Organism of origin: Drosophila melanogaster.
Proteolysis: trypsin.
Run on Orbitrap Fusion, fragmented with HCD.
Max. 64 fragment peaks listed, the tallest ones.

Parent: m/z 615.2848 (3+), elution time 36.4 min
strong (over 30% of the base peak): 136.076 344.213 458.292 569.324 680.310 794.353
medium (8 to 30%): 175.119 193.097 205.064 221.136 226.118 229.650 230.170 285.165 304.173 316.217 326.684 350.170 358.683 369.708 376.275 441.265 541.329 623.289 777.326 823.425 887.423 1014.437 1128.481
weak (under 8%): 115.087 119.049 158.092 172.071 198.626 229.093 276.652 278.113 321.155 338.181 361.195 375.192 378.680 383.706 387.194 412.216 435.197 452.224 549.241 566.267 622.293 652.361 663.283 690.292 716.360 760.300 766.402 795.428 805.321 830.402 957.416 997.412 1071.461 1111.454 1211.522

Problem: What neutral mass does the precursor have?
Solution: Applying (m/z − 1.00728) × 3 yields 1842.833 Da.

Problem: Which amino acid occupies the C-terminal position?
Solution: R (arginine).

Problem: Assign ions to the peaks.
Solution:
175.119 → y(1) +R
338.181 → y(2) +Y
452.224 → y(3) +N
566.267 → y(4) +N
623.289 → y(5) +G
680.310 → y(6) +G
794.353 → y(7) +N
957.416 → y(8) +Y
1014.437 → y(9) +G
1071.461 → y(10) +G
1128.481 → y(11) +G
344.213 → b(1) +(+229.16)-N
441.265 → b(2) +P
569.324 → b(3) +Q
716.360 → b(4) +M(+15.99)
830.402 → b(6) +GG
887.423 → b(7) +G
158.092 → y(1)-NH3
321.155 → y(2)-NH3
435.197 → y(3)-NH3
549.241 → y(4)-NH3
663.283 → y(6)-NH3
777.326 → y(7)-NH3
997.412 → y(9)-NH3
1111.454 → y(11)-NH3
1211.522 → y(12)-CH4SO
652.361 → b(4)-CH4SO
766.402 → b(6)-CH4SO
823.425 → b(7)-CH4SO
316.217 → a(1)
541.329 → a(3)
172.071 → int NG
205.064 → int M(+15.99)G
226.118 → int PQ
229.093 → int NN
278.113 → int YN
136.076 → Y immonium
230.170 → tag ion

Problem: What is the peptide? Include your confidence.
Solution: (+229.16)-NPQM(+15.99)GGGYNGGNNYR
Assignment confidence: 99%
Also possible: none

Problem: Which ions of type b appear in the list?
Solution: b1, b2, b3, b4, b6 and b7.

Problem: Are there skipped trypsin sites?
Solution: Missed sites: 0.